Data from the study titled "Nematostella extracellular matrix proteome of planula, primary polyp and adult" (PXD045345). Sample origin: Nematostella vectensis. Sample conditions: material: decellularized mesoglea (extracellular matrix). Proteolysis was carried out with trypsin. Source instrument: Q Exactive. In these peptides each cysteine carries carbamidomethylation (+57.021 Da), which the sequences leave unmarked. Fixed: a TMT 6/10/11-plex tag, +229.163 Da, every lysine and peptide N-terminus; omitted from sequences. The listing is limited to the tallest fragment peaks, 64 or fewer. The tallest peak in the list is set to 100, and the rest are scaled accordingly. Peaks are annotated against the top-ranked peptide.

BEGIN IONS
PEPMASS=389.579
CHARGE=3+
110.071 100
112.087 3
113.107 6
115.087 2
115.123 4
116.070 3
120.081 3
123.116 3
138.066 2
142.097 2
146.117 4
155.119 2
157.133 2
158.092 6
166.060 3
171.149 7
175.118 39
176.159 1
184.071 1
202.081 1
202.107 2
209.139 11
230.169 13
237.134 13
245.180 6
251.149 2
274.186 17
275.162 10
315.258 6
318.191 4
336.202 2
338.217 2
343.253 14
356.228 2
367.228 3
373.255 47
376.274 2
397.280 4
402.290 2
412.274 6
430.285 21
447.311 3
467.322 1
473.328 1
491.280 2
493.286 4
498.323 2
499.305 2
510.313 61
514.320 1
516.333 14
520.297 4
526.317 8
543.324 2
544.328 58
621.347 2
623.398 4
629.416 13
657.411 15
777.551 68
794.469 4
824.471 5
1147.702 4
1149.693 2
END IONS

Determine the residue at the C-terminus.
Arginine, symbol R.

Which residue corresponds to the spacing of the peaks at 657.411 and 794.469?
Observed 137.058, residue mass 137.059, matched to histidine (H).

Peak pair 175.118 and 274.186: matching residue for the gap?
With a residue mass of 99.068, valine (V) matches the gap of 99.068.

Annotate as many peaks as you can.
* 110.071 = imm(H)
* 510.313 = y4
* 544.328 = b3
* 373.255 = y3
* 175.118 = y1
* 430.285 = b2
* 274.186 = y2
* 657.411 = b4
* 343.253 = b1
* 516.333 = a3
* 230.169 = cleaved tag
* 629.416 = a4
* 237.134 = internal-HV
* 209.139 = internal-HV-CO
* 526.317 = b3-H2O
* 158.092 = y1-NH3
* 315.258 = a1
* 412.274 = b2-H2O
* 824.471 = y7
* 623.398 = y5
* 493.286 = y4-NH3
* 794.469 = b5
* 112.087 = imm(R-NH3)
* 356.228 = y3-NH3
* 251.149 = internal-IH
* 336.202 = internal-HVV
* 402.290 = a2
* 202.081 = internal-SN
* 184.071 = internal-SN-H2O

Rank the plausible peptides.
ISNIHVVR
Confidence in the match: 99%

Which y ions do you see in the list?
y1, y2, y3, y4, y5 and y7.